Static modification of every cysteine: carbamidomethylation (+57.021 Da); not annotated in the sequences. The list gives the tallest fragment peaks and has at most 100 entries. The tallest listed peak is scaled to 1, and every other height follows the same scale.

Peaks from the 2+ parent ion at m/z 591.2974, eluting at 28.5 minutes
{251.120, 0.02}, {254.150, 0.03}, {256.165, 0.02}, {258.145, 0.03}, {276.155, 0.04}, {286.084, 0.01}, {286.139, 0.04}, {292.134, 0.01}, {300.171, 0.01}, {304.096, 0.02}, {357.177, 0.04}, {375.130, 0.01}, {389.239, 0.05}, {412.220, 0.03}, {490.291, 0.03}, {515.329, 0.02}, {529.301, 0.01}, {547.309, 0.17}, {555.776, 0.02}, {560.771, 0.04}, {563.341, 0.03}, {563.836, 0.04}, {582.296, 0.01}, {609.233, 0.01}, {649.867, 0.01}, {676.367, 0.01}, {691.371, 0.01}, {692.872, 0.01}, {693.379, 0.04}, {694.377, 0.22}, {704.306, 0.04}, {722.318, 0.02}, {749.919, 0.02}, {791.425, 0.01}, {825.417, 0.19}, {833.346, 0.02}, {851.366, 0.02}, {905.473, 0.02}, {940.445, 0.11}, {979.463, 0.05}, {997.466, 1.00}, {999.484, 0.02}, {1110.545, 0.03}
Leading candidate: ALGDMFGTLEK - 99%
Calculated monoisotopic mass: 1180.5798 Da
Error: +0.4 ppm
Explained intensity: 80%
Cleavages seen: 9 of 10
Protein: DUF1521 domain-containing protein (MXAN_2458, Q1D9J5)
Species: Myxococcus xanthus
Measured neutral mass: 1180.580 Da
Order taken from the database: E10-K11
Assignments:
997.466 y9
694.377 y6
825.417 y7
547.309 y5
940.445 y8
979.463 y9-H2O
389.239 y3
357.177 b4
276.155 y2
286.139 LGD internal
1110.545 y10
490.291 y4
258.145 y2-H2O
555.776 y10^2
304.096 GDM internal
529.301 y5-H2O
582.296 parent-H2O^2
676.367 y6-H2O

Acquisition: The biological source of the sample is Myxococcus xanthus DK 1622. The sample: strain: DK1622 background; material: cells. The sample was digested using trypsin. Instrument: Orbitrap Exploris 480; fragmentation: HCD.